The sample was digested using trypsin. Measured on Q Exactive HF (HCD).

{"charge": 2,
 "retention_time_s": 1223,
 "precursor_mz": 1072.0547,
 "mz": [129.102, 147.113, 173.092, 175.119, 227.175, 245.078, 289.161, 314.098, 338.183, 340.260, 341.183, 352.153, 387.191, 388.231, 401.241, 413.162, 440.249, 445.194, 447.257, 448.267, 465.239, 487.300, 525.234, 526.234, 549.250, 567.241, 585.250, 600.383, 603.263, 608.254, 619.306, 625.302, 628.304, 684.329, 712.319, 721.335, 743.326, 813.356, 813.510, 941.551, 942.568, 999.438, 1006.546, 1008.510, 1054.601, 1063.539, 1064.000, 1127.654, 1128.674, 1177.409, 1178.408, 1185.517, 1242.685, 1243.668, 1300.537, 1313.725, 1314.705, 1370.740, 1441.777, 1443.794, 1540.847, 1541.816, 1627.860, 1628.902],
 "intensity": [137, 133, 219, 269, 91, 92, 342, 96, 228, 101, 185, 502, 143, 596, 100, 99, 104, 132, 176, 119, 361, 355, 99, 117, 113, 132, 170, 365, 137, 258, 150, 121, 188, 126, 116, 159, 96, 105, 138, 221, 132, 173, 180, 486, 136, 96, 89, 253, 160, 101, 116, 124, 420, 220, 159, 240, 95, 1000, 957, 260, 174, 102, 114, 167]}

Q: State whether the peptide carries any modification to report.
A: Nope.

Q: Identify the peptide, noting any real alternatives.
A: TAVDESVAGADSVQNVLVVNR (99%)

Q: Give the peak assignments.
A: 1370.740 -> y(13); 1441.777 -> y(14); 388.231 -> y(3); 1242.685 -> y(11); 600.383 -> y(5); 487.300 -> y(4); 289.161 -> y(2); 175.119 -> y(1); 1127.654 -> y(10); 1313.725 -> y(12); 941.551 -> y(8); 173.092 -> b(2); 1540.847 -> y(15); 585.250 -> b(6)-H2O; 387.191 -> b(4); 603.263 -> b(6); 1063.539 -> precursor-NH3^2+; 245.078 -> internal DE

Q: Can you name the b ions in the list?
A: b2, b4 and b6.

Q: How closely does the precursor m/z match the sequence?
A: The mass error is +1.5 ppm, as the calculated m/z is 1072.0531.

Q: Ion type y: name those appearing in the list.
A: y1, y2, y3, y4, y5, y8, y10, y11, y12, y13, y14 and y15.